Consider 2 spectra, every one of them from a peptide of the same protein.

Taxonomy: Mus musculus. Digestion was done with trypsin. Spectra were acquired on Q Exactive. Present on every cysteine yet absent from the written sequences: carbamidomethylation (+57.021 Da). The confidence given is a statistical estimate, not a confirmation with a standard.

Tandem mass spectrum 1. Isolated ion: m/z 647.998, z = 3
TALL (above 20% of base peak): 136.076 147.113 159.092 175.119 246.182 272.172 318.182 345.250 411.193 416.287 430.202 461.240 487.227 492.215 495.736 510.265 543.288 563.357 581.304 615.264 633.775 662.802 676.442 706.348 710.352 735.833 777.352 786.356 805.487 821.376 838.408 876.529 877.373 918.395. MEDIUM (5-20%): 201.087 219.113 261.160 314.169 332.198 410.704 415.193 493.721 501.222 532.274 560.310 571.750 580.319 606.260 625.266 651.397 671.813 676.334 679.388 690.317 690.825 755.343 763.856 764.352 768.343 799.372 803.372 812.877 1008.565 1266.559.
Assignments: {"imm(Y)": 136.08, "y1+": 147.11, "internal AE": 201.09, "internal FA": 219.11, "y2+": 246.18, "internal LF": 261.16, "internal AEL": 314.17, "internal FAV": 318.18, "internal LFA": 332.20, "y3+": 345.25, "b6++": 411.19, "b3+": 415.19, "y4+": 416.29, "internal AELF": 461.24, "b4+": 543.29, "y5+": 563.36, "b10-NH3++": 625.27, "b10++": 633.78, "y6+": 676.44, "b11++": 690.32, "b11++ M+1": 690.83, "b5+": 706.35, "b12-NH3++": 755.34, "b12++": 763.86, "b12++ M+1": 764.35, "b13++": 799.37, "b6-H2O+": 803.37, "y7+": 805.49, "b6+": 821.38, "y8+": 876.53, "b7-NH3+": 918.40, "b10+": 1266.56}
Peptide matches:
* EREKYDNMAELFAVVK (99%)

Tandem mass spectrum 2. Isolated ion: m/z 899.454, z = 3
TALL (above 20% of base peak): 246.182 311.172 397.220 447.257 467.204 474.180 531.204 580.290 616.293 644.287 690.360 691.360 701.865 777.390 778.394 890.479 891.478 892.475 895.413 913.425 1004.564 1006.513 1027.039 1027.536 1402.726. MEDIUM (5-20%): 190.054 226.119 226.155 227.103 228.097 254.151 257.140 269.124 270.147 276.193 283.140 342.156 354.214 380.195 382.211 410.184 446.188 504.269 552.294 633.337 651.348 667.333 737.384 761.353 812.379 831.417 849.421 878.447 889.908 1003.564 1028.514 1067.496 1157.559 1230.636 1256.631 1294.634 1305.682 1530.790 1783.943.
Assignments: {"b1+": 190.05, "internal GAP": 226.12, "internal KP": 226.16, "internal PE": 227.10, "y2+": 246.18, "internal PGV": 254.15, "internal PGN": 269.12, "internal PAT": 270.15, "internal GAPG": 283.14, "internal PGVG": 311.17, "internal FHG": 342.16, "internal PGVGA": 382.21, "internal PGNK": 397.22, "b3-CH4SO+": 410.18, "a3+": 446.19, "b4-CH4SO+": 467.20, "b3+": 474.18, "y4+": 504.27, "b4+": 531.20, "b5-CH4SO+": 580.29, "a5+": 616.29, "b5+": 644.29, "y5+": 667.33, "y12++": 701.87, "y13++": 737.38, "b7+": 812.38, "y17++": 892.48, "b8-H2O+": 895.41, "b8+": 913.43, "y8+": 1006.51, "y20++": 1027.04, "y20++ M+1": 1027.54, "b10+": 1067.50, "y10-H2O+": 1230.64, "b13+": 1294.63, "y11+": 1305.68, "y12+": 1402.73, "y14+": 1530.79, "y17+": 1783.94}
Peptide matches:
* (+42.01)-M(+15.99)FHGIPATPGVGAPGNKPELYEEVK (99%)

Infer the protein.
Vacuolar protein sorting-associated protein 28 homolog (Vps28, Q9D1C8).

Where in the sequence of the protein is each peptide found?
MFHGIPATPGVGAPGNKPELYEEVK (1-25), EREKYDNMAELFAVVK (32-47).

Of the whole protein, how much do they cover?
They cover 19% of the protein, 41 of its 221 residues.